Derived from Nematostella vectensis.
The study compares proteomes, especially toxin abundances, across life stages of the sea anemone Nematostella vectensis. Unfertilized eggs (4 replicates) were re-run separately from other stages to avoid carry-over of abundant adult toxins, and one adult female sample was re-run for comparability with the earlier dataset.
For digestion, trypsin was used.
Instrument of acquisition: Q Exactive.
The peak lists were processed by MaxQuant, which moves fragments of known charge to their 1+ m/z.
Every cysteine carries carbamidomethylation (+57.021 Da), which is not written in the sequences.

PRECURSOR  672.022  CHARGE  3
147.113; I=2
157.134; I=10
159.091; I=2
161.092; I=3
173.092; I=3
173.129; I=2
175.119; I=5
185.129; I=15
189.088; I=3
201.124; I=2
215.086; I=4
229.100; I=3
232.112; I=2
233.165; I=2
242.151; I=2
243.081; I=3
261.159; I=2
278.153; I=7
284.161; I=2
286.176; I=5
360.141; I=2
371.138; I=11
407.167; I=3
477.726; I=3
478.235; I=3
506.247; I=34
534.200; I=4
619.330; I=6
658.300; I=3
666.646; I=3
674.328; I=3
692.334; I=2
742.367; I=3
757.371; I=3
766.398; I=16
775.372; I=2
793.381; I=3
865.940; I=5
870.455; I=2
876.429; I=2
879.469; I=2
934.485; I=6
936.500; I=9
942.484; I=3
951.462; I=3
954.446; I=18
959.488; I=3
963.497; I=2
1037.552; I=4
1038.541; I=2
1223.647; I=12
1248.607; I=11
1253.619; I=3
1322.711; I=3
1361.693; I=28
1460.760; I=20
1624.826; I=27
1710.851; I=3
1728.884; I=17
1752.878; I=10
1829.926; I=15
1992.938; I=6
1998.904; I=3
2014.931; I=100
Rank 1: LATPGDHVSVTGIFLPMMK [very high, 99%]
Chemical formula: C91H148N22O25S2 | Theoretical neutral mass: 2013.0427 Da | Matched intensity: 33% | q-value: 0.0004 | Protein match: DNA replication licensing factor MCM7 (MCM7, A7SEF9) | Taxon: Nematostella vectensis
Fragment ions:
147.113; I=2 "y1"
157.134; I=10 "a2"
159.091; I=2 "unknown"
161.092; I=3 "unknown"
173.092; I=3 "unknown"
173.129; I=2 "unknown"
175.119; I=5 "unknown"
185.129; I=15 "b2"
189.088; I=3 "unknown"
201.124; I=2 "unknown"
215.086; I=4 "unknown"
229.100; I=3 "unknown"
232.112; I=2 "unknown"
233.165; I=2 "unknown"
242.151; I=2 "unknown"
243.081; I=3 "unknown"
261.159; I=2 "unknown"
278.153; I=7 "y2"
284.161; I=2 "unknown"
286.176; I=5 "b3"
360.141; I=2 "internal PMM"
371.138; I=11 "unknown"
407.167; I=3 "internal PGDH"
477.726; I=3 "unknown"
478.235; I=3 "unknown"
506.247; I=34 "y4"
534.200; I=4 "unknown"
619.330; I=6 "y5"
658.300; I=3 "unknown"
666.646; I=3 "unknown"
674.328; I=3 "b7-H2O"
692.334; I=2 "b7"
742.367; I=3 "unknown"
757.371; I=3 "unknown"
766.398; I=16 "y6"
775.372; I=2 "unknown"
793.381; I=3 "unknown"
865.940; I=5 "unknown"
870.455; I=2 "unknown"
876.429; I=2 "unknown"
879.469; I=2 "unknown"
934.485; I=6 "unknown"
936.500; I=9 "y8"
942.484; I=3 "unknown"
951.462; I=3 "unknown"
954.446; I=18 "unknown"
959.488; I=3 "b10-H2O"
963.497; I=2 "unknown"
1037.552; I=4 "y9"
1038.541; I=2 "unknown"
1223.647; I=12 "y11"
1248.607; I=11 "unknown"
1253.619; I=3 "unknown"
1322.711; I=3 "y12"
1361.693; I=28 "unknown"
1460.760; I=20 "unknown"
1624.826; I=27 "unknown"
1710.851; I=3 "unknown"
1728.884; I=17 "y16"
1752.878; I=10 "unknown"
1829.926; I=15 "y17"
1992.938; I=6 "unknown"
1998.904; I=3 "unknown"
2014.931; I=100 "unknown"